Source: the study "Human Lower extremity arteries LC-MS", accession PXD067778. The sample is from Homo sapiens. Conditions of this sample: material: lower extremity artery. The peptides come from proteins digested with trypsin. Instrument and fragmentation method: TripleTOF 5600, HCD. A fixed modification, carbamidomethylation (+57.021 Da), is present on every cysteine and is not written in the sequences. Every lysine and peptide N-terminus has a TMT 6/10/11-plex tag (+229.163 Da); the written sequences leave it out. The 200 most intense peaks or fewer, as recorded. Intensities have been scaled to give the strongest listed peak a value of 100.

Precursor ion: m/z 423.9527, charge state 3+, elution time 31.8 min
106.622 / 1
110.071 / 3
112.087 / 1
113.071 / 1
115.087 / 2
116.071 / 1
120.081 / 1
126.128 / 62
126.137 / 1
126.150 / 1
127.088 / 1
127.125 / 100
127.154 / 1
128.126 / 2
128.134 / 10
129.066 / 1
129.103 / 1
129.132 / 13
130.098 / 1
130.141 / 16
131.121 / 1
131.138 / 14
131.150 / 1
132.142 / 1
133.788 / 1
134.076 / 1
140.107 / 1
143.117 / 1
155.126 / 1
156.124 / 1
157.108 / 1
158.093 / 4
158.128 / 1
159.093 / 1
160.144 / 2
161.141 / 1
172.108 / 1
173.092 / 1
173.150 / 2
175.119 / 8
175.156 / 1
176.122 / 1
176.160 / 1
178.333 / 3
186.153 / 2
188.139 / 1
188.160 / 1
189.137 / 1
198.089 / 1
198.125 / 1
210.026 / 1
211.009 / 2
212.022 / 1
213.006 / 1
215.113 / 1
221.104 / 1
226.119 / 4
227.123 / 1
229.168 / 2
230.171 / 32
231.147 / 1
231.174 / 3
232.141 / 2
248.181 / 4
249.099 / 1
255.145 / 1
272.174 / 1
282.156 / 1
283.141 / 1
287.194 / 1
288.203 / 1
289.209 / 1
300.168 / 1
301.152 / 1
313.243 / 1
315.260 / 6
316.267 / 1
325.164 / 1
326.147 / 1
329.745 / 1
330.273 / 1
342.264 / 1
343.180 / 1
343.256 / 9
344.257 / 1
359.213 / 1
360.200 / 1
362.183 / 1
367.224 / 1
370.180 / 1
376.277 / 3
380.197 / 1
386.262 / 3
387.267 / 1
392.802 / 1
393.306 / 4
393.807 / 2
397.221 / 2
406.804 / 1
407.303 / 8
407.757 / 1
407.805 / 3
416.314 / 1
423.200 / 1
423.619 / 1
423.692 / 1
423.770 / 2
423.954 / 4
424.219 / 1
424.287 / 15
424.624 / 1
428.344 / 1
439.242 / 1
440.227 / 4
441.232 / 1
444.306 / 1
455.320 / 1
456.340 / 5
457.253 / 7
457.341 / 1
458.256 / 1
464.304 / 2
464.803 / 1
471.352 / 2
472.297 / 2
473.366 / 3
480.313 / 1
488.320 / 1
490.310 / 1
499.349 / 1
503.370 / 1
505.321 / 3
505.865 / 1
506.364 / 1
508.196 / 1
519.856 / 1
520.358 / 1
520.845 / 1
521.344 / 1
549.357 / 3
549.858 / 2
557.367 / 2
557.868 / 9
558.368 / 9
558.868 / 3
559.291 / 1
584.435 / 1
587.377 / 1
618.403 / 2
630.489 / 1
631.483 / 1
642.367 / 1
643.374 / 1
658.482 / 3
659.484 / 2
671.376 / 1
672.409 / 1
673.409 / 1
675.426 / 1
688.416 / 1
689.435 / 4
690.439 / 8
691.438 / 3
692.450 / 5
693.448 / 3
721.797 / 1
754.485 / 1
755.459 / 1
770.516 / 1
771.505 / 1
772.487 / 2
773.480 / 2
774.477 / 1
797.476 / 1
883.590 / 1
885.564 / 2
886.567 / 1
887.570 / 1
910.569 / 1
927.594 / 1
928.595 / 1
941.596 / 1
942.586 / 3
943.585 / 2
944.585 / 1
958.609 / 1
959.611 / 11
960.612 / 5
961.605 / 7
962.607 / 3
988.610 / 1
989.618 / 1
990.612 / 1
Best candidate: ILKPQGR
Certainty: 65%
Could also be: LIKPQGR, probability 35%
The I/L forms fit the peaks equally well.
Peak assignments under the best match:
| m/z | ion |
|---|---|
| 112.09 | immonium R-NH3 |
| 126.13 | tag reporter |
| 127.13 | tag reporter |
| 128.13 | tag reporter |
| 128.13 | tag reporter |
| 129.13 | tag reporter |
| 130.14 | tag reporter |
| 131.14 | tag reporter |
| 131.15 | tag reporter |
| 132.14 | tag reporter M+1 |
| 157.11 | y1-H2O |
| 158.09 | y1-NH3 |
| 175.12 | y1 |
| 176.12 | y1 M+1 |
| 215.11 | y2-NH3 |
| 230.17 | tag ion |
| 231.17 | tag ion M+1 |
| 232.14 | y2 |
| 272.17 | y5^3+ |
| 283.14 | internal PQG |
| 315.26 | a1 |
| 316.27 | a1 M+1 |
| 343.26 | b1 |
| 344.26 | b1 M+1 |
| 360.20 | y3 |
| 407.30 | b3^2+ |
| 407.76 | y5^2+ |
| 407.81 | b3^2+ M+1 |
| 423.95 | parent^3+ |
| 428.34 | a2 |
| 439.24 | y4-H2O |
| 440.23 | y4-NH3 |
| 441.23 | y4-NH3 M+1 |
| 456.34 | b2 |
| 457.25 | y4 |
| 457.34 | b2 M+1 |
| 458.26 | y4 M+1 |
| 464.30 | y6^2+ |
| 464.80 | y6^2+ M+1 |
| 519.86 | b5^2+ |
| 520.36 | b5^2+ M+1 |
| 910.57 | y6-NH3 |
| 927.59 | y6 |
| 928.60 | y6 M+1 |